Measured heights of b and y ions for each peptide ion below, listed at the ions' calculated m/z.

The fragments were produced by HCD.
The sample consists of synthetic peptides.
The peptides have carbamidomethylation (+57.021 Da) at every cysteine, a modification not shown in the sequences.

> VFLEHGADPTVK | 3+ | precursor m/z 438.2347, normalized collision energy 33
```text
1. 147.11;29 <y1>
2. 222.64;1 <y4++>
3. 246.18;23 <y2>
4. 247.14;9 <b2>
5. 347.23;6 <y3>
6. 412.72;48 <y8++>
7. 444.28;100 <y4>
8. 477.24;10 <y9++>
9. 533.78;14 <y10++>
10. 559.31;4 <y5>
11. 607.31;17 <y11++>
12. 630.35;5 <y6>
13. 687.37;37 <y7>
14. 824.43;16 <y8>
15. 869.42;3 <b8>
16. 953.47;7 <y9>
17. 1067.52;1 <b10>
```

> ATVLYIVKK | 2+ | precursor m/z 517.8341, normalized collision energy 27
```text
1. 147.11;15 <y1>
2. 173.09;36 <b2>
3. 272.16;17 <b3>
4. 275.21;15 <y2>
5. 374.28;11 <y3>
6. 382.26;6 <y6++>
7. 385.24;11 <b4>
8. 431.79;58 <y7++>
9. 482.32;35 <y8++>
10. 487.36;16 <y4>
11. 548.31;8 <b5>
12. 650.42;81 <y5>
13. 661.39;6 <b6>
14. 763.51;100 <y6>
15. 862.58;68 <y7>
16. 963.62;5 <y8>
```

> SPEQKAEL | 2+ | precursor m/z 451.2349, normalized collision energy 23
```text
1. 132.10;18 <y1>
2. 185.09;17 <b2>
3. 261.14;3 <y2>
4. 314.13;7 <b3>
5. 321.17;1 <b6++>
6. 332.18;1 <y3>
7. 359.19;3 <y6++>
8. 385.69;24 <b7++>
9. 407.72;100 <y7++>
10. 460.28;8 <y4>
11. 570.29;4 <b5>
12. 588.34;14 <y5>
13. 641.33;9 <b6>
14. 717.38;26 <y6>
15. 770.37;23 <b7>
16. 814.43;3 <y7>
```

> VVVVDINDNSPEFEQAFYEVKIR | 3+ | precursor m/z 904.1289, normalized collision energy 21
```text
1. 199.14;74 <b2>
2. 298.21;88 <b3>
3. 397.28;18 <b4>
4. 512.31;24 <b5>
5. 625.39;17 <b6>
6. 715.38;9 <y11++>
7. 828.43;21 <y13++>
8. 871.94;17 <y14++>
9. 986.48;25 <y16++>
10. 1043.50;76 <y17++>
11. 1100.04;25 <y18++>
12. 1157.55;100 <y19++>
13. 1207.09;53 <y20++>
14. 1256.62;42 <y21++>
```

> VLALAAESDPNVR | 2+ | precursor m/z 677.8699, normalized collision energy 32
```text
1. 175.12;5 <y1>
2. 213.16;48 <b2>
3. 274.19;1 <y2>
4. 284.20;58 <b3>
5. 388.23;1 <y3>
6. 397.28;6 <b4>
7. 408.70;1 <y7++>
8. 468.32;3 <b5>
9. 479.73;1 <y9++>
10. 485.28;100 <y4>
11. 536.28;1 <y10++>
12. 539.36;2 <b6>
13. 571.79;1 <y11++>
14. 600.31;6 <y5>
15. 687.34;23 <y6>
16. 816.38;29 <y7>
17. 887.42;66 <y8>
18. 958.46;61 <y9>
19. 1071.54;17 <y10>
20. 1142.58;21 <y11>
21. 1255.66;1 <y12>
```

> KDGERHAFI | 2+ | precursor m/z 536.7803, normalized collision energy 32
```text
1. 132.10;16 <y1>
2. 244.13;12 <b2>
3. 279.17;26 <y2>
4. 362.18;10 <b6++>
5. 397.70;49 <b7++>
6. 471.23;61 <b8++>
7. 794.39;22 <b7>
8. 829.43;68 <y7>
9. 944.46;100 <y8>
```

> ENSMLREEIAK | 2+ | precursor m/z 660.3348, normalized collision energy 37
```text
1. 147.11;100 <y1>
2. 218.15;56 <y2>
3. 331.12;9 <b3>
4. 331.23;8 <y3>
5. 430.70;1 <b7++>
6. 460.28;3 <y4>
7. 462.17;1 <b4>
8. 538.79;8 <y9++>
9. 595.81;7 <y10++>
10. 731.35;8 <b6>
11. 858.50;8 <y7>
12. 860.39;17 <b7>
13. 989.44;77 <b8>
14. 1076.58;27 <y9>
15. 1102.52;19 <b9>
16. 1173.56;17 <b10>
17. 1190.62;5 <y10>
```

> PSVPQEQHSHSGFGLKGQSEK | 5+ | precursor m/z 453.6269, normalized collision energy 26
```text
1. 147.11;18 <y1>
2. 185.09;26 <b2>
3. 274.64;2 <y5++>
4. 276.16;2 <y2>
5. 284.16;29 <b3>
6. 331.85;4 <y9+++>
7. 338.68;7 <y6++>
8. 363.19;10 <y3>
9. 376.51;8 <b10+++>
10. 379.87;5 <y11+++>
11. 381.21;6 <b4>
12. 395.23;4 <y7++>
13. 405.52;7 <b11+++>
14. 423.74;33 <y8++>
15. 424.53;6 <b12+++>
16. 425.55;2 <y12+++>
17. 452.22;1 <b8++>
18. 454.57;13 <y13+++>
19. 473.55;4 <b13+++>
20. 491.25;4 <y4>
21. 492.56;6 <b14+++>
22. 495.74;1 <b9++>
23. 497.27;29 <y9++>
24. 500.25;54 <y14+++>
25. 509.27;13 <b5>
26. 525.78;33 <y10++>
27. 530.25;6 <b15+++>
28. 542.94;22 <y15+++>
29. 548.27;37 <y5>
30. 564.27;9 <b10++>
31. 569.30;24 <y11++>
32. 585.95;27 <y16+++>
33. 628.64;12 <y17+++>
34. 636.29;4 <b12++>
35. 637.83;10 <y12++>
36. 638.31;10 <b6>
37. 660.99;100 <y18+++>
38. 663.66;1 <b19+++>
39. 676.36;12 <y6>
40. 681.34;15 <y13++>
41. 738.34;8 <b14++>
42. 749.87;7 <y14++>
43. 766.37;2 <b7>
44. 789.45;2 <y7>
45. 794.88;1 <b15++>
46. 813.90;2 <y15++>
47. 846.47;6 <y8>
48. 878.42;6 <y16++>
49. 990.46;2 <b9>
50. 1050.56;2 <y10>
51. 1137.59;3 <y11>
```

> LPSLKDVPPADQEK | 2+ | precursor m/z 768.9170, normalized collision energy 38
```text
1. 147.11;16 <y1>
2. 211.14;11 <b2>
3. 276.16;3 <y2>
4. 298.18;25 <b3>
5. 404.21;8 <y3>
6. 411.26;2 <b4>
7. 519.24;6 <y4>
8. 539.36;2 <b5>
9. 590.28;2 <y5>
10. 654.38;8 <b6>
11. 687.33;16 <y6>
12. 712.38;3 <y13++>
13. 753.45;10 <b7>
14. 784.38;100 <y7>
15. 850.50;2 <b8>
16. 883.45;13 <y8>
17. 998.48;10 <y9>
18. 1126.57;5 <y10>
```

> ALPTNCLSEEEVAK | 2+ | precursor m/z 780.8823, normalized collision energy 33
```text
1. 147.11;10 <y1>
2. 185.13;7 <b2>
3. 218.15;20 <y2>
4. 282.18;1 <b3>
5. 317.22;9 <y3>
6. 383.23;1 <b4>
7. 446.26;8 <y4>
8. 497.27;1 <b5>
9. 532.75;2 <y9++>
10. 575.30;8 <y5>
11. 589.77;2 <y10++>
12. 640.30;3 <y11++>
13. 657.30;2 <b6>
14. 688.82;100 <y12++>
15. 704.35;7 <y6>
16. 745.36;2 <y13++>
17. 770.39;1 <b7>
18. 791.38;35 <y7>
19. 904.46;18 <y8>
20. 1064.49;16 <y9>
21. 1178.54;25 <y10>
22. 1244.55;1 <b11>
23. 1279.58;17 <y11>
24. 1376.64;14 <y12>
```

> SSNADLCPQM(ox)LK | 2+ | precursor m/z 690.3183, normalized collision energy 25
```text
1. 147.11;10 <y1>
2. 175.07;3 <b2>
3. 260.20;8 <y2>
4. 289.11;15 <b3>
5. 360.15;20 <b4>
6. 407.23;12 <y3>
7. 453.23;3 <y7++>
8. 475.18;23 <b5>
9. 588.26;14 <b6>
10. 603.29;5 <y10++>
11. 632.34;100 <y5>
12. 748.29;15 <b7>
13. 792.37;79 <y6>
14. 905.46;37 <y7>
15. 1020.49;60 <y8>
16. 1091.52;20 <y9>
17. 1205.57;6 <y10>
```

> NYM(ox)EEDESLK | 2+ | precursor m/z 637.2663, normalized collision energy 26
```text
1. 147.11;18 <y1>
2. 260.20;9 <y2>
3. 278.11;30 <b2>
4. 347.23;15 <y3>
5. 425.15;20 <b3>
6. 476.27;12 <y4>
7. 498.71;17 <y8++>
8. 554.19;5 <b4>
9. 580.24;52 <y9++>
10. 591.30;18 <y5>
11. 683.23;2 <b5>
12. 720.34;29 <y6>
13. 798.26;1 <b6>
14. 849.38;77 <y7>
15. 927.30;1 <b7>
16. 996.42;100 <y8>
17. 1014.34;2 <b8>
18. 1159.48;2 <y9>
```

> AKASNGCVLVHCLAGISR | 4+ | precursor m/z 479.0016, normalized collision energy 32
```text
1. 175.12;31 <y1>
2. 200.14;18 <b2>
3. 262.15;19 <y2>
4. 265.14;12 <b6++>
5. 345.16;3 <b7++>
6. 358.21;3 <b4>
7. 375.24;7 <y3>
8. 432.26;71 <y4>
9. 457.24;100 <y8++>
10. 472.25;4 <b5>
11. 503.29;45 <y5>
12. 506.77;31 <y9++>
13. 529.27;15 <b6>
14. 563.31;45 <y10++>
15. 569.30;20 <b11++>
16. 612.85;48 <y11++>
17. 616.38;26 <y6>
18. 689.30;13 <b7>
19. 721.37;6 <y13++>
20. 776.41;74 <y7>
21. 913.47;27 <y8>
22. 1012.54;6 <y9>
```